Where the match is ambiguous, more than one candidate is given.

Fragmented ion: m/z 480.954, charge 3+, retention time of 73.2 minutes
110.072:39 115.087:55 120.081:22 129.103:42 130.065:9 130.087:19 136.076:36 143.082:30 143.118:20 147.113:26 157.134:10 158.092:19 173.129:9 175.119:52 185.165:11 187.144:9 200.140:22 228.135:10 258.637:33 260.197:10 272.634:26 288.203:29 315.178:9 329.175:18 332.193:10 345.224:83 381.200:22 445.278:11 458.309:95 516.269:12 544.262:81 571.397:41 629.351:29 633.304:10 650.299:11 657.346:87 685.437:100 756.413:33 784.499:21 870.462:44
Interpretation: RHSYLVNLLGIR - 99%
Calculated mass: 1439.8361 Da; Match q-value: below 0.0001; Protein: Multifunctional fusion protein (cysC, A1BAB6); Neutral mass: 1439.840 Da
Assigned peaks:
H immonium	110.072
Y immonium	136.076
y1-NH3	158.092
y1	175.119
int. NL-CO	200.140
int. NL	228.135
b4^2	272.634
y2	288.203
b5^2	329.175
y3	345.224
b3	381.200
y4	458.309
a4	516.269
b4	544.262
y5	571.397
a5	629.351
b5	657.346
y6	685.437
b6	756.413
y7	784.499
b7	870.462

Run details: Origin (species): Paracoccus denitrificans PD1222. The study asks how marine Proteobacteria assimilate glyoxylate derived from glycolate, and proposes the β-hydroxyaspartate cycle. The proteome of Paracoccus denitrificans grown on glycolate was compared with growth on succinate, with four replicate cultures per carbon source. The sample: strain: PD1222; material: cells; time: mid-exponential phase; extract: SDS lysate, tryptic peptides (SP3). Cleaved with trypsin. Recorded on Q Exactive.